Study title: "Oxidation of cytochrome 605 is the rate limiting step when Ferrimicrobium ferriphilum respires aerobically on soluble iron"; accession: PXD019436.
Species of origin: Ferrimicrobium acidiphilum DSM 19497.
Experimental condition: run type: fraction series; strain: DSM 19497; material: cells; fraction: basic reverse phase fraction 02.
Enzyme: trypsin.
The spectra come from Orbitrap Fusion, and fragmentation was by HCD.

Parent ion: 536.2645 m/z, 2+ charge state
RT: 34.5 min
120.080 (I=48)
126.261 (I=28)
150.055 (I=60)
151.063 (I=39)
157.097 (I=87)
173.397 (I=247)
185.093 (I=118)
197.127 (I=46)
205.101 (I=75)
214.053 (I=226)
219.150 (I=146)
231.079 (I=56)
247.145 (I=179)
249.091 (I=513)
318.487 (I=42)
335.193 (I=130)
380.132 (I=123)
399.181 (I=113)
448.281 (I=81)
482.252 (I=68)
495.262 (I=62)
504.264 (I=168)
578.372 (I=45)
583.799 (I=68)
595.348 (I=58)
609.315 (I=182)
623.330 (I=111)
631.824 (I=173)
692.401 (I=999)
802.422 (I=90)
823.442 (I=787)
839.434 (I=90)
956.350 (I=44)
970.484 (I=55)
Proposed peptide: TM(+15.99)MPFLSTK
Probability correct: 0.99
Close rivals: none in contention
PTMs: oxidation on M2
Calculated mass: 1070.5140 Da
Precursor mass error: +0.4 ppm
Explained intensity: 59%
Bond coverage: 6 of 8
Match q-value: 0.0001
Protein's organism: Ferrimicrobium acidiphilum
Observed mass: 1070.514 Da
Peak labels:
120.08 immonium F
185.09 b2-CH4SO
231.08 b2-H2O
249.09 b2
335.19 y3
380.13 b3
448.28 y4
504.26 precursor-CH4SO²⁺
595.35 y5
692.40 y6
823.44 y7
970.48 y8